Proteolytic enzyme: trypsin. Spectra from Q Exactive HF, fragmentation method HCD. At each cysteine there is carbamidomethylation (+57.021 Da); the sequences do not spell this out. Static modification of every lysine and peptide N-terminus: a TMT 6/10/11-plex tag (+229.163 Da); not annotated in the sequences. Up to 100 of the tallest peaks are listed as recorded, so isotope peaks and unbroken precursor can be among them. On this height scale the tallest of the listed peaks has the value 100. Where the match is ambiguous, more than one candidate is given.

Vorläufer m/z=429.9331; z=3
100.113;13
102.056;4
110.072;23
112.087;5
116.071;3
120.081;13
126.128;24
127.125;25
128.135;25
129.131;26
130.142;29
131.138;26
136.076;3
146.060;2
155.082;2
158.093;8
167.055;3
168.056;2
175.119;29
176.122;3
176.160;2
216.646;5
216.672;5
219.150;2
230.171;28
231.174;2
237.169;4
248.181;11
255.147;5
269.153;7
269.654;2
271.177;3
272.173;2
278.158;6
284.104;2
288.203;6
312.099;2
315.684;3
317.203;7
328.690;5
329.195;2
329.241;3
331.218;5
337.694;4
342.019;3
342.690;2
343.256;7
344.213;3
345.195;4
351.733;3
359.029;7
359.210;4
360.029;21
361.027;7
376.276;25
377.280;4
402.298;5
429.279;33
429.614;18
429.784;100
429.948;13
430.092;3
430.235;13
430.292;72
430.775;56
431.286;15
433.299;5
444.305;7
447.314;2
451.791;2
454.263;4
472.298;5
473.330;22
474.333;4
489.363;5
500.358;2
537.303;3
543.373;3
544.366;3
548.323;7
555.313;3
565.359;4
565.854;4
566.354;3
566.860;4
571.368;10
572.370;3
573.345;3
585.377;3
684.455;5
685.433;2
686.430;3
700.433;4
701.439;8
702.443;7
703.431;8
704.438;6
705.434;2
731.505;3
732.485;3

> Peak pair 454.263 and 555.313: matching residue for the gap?
The observed gap, 101.050, agrees with the residue mass of threonine (T), 101.048.

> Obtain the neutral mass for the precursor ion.
1286.777 Da, found by subtracting 1.00728 from the m/z and multiplying the difference by 3.

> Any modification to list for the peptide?
No, none to report.

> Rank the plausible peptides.
SHTFLPK [very likely]

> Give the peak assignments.
110.072 Imm-H, 120.081 Imm-F, 126.128 reporter ion, 127.125 reporter ion, 128.135 reporter ion, 129.131 reporter ion, 130.142 reporter ion, 131.138 reporter ion, 230.171 cleaved tag, 231.174 cleaved tag isotope, 237.169 y2 2+, 269.153 b3-H2O 2+, 269.654 b3-H2O 2+ isotope, 278.158 b3 2+, 317.203 b1, 342.690 b4-H2O 2+, 376.276 y1, 377.280 y1 isotope, 454.263 b2, 473.330 y2, 474.333 y2 isotope, 537.303 b3-H2O, 555.313 b3

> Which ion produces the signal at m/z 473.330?
The signal at m/z 473.330 corresponds to y2, namely the last 2 residues (PK), charge 1+.